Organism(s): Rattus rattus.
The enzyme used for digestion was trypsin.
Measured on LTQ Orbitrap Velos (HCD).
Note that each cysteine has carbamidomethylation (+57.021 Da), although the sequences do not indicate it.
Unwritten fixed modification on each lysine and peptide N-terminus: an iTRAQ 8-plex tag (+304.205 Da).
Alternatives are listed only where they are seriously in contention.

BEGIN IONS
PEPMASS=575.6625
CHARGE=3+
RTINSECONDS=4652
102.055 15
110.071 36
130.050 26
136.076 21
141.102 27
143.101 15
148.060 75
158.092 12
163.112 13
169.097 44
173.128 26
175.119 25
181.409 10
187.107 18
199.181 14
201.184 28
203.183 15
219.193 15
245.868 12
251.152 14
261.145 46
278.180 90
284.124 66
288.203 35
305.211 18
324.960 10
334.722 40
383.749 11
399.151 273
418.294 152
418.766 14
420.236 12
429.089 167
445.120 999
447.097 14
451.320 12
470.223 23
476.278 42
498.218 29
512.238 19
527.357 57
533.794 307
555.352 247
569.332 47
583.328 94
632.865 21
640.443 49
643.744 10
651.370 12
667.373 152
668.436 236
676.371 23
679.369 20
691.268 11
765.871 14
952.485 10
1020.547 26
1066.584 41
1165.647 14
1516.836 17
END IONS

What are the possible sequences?
LHLPADDVVSIIE (secure)

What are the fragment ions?
b7^2+ (533.794); internal-PADD (399.151); b2 (555.352); b3 (668.436); b10-H2O^2+ (667.373); b1 (418.294); b8^2+ (583.328); b2^2+ (278.180); y1 (148.060); internal-PAD (284.124); a2 (527.357); a3 (640.443); y2 (261.145); internal-PA (169.097); b6^2+ (476.278); b7 (1066.584); b3^2+ (334.722); imm(H) (110.071); internal-PADDV (498.218); internal-PA-CO (141.102); y1-H2O (130.050); b10^2+ (676.371); b9^2+ (632.865); internal-VS (187.107); tag ion (305.211); imm(E) (102.055); internal-HL (251.152); b8 (1165.647); b5^2+ (418.766)

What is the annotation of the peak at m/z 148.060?
m/z 148.060 is identified as y1, representing the last residue (E), charge 1+.

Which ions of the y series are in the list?
y1 and y2.